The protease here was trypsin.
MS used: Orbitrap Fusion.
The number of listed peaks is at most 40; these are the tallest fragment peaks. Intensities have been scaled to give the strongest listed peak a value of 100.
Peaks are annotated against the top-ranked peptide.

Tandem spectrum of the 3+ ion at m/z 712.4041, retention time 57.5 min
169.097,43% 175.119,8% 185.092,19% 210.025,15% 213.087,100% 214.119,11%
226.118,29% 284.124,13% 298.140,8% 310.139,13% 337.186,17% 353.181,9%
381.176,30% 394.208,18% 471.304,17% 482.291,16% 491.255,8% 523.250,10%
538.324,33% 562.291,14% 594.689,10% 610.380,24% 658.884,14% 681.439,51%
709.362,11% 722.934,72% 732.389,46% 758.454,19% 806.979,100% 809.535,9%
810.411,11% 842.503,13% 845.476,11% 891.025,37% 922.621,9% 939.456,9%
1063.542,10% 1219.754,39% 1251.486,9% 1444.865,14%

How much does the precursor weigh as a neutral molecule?
The expression (m/z − 1.00728) × 3 evaluates to 2134.190 Da.

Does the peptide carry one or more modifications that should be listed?
No, none.

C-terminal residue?
Lysine (K).

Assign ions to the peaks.
169.097  int. AP
185.092  int. PD-CO
213.087  int. PD
226.118  int. PQ
284.124  int. APD
298.140  int. PAE
310.139  int. PDP
337.186  int. PAPA
381.176  int. APDP
394.208  int. PAPQ
471.304  y4+
523.250  b6+
610.380  y11++
681.439  y6+
722.934  y13++
758.454  y14++
806.979  y15++
809.535  y7+
842.503  y16++
891.025  y17++
922.621  y8+
1219.754  y11+
1444.865  y13+

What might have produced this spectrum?
1) AAPDPAPAPQPAEIKPIPARK, 99%

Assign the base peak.
m/z 806.979 represents y15++, namely the last 15 residues (PAPQPAEIKPIPARK), charge 2+.

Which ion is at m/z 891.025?
That's y17++ at m/z 891.025, in other words the last 17 residues (PAPAPQPAEIKPIPARK), charge 2+.

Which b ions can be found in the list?
b6.